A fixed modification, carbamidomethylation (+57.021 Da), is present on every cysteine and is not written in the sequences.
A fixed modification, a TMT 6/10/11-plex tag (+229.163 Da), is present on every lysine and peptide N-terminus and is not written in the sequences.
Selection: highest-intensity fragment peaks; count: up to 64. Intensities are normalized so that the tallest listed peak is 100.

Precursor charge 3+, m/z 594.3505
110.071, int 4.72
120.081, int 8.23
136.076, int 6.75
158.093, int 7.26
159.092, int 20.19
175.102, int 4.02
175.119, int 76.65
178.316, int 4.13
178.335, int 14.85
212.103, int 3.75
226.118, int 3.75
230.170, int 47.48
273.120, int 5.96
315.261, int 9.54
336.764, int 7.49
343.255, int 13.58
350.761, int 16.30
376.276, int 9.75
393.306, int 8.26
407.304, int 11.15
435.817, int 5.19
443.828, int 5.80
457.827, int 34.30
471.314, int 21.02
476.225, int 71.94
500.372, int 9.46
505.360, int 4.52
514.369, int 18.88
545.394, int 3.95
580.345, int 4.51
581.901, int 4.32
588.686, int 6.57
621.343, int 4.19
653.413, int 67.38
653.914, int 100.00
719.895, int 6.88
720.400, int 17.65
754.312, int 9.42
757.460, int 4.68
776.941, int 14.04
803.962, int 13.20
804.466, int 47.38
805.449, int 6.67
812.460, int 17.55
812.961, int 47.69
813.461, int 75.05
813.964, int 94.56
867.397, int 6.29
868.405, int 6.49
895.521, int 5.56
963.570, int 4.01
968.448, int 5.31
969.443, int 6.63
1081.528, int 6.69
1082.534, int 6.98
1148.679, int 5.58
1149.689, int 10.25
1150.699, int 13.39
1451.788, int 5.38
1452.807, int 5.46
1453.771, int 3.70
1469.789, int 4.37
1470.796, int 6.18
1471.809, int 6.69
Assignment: IKLTIYDWDR
Probability: 99%
Matched intensity: 52%
Backbone bonds with an ion: 7 of 9
Protein: Myoferlin (MYOF, Q9NZM1)
Taxon: Homo sapiens
Observed mass: 1780.030 Da
Residues whose order the peaks leave open: Y6-D7, W8-D9
Marked peaks:
136.076  Imm-Y
158.093  y1-NH3
159.092  Imm-W
175.119  y1
230.170  intact tag
273.120  y2-NH3
315.261  a1
343.255  b1
350.761  b2(2+)
407.304  b3(2+)
457.827  b4(2+)
476.225  y3
505.360  b5-H2O(2+)
514.369  b5(2+)
653.413  b7(2+)
653.914  b7(2+)+i
719.895  y9(2+)
754.312  y5
803.962  b9(2+)
867.397  y6
868.405  y6+i
968.448  y7
1081.528  y8
1082.534  y8+i

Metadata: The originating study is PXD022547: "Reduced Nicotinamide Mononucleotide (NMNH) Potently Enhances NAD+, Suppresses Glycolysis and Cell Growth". Sampled organism(s): Homo sapiens. Sample conditions: material: cultured cells. For digestion, trypsin was used. Mass spectrometer Orbitrap Fusion Lumos, fragmentation HCD.